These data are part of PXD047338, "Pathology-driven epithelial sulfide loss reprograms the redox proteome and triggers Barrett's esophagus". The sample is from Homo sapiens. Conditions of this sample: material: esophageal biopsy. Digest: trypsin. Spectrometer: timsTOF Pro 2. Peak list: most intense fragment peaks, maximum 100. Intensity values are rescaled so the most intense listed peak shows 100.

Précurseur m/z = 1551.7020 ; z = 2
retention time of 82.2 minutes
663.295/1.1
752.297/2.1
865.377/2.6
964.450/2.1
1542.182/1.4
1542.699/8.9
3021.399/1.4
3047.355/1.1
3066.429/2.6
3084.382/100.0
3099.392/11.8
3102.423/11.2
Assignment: TLYEMELSQMQSHASDTSVVLSM(ox)DNNR (toss-up, 60%)
Neutral mass: 3101.389 Da
Assignments: [(1542.699, "precursor-H2O 2+"), (865.377, "y(7)"), (964.450, "y(8)"), (752.297, "y(6)")]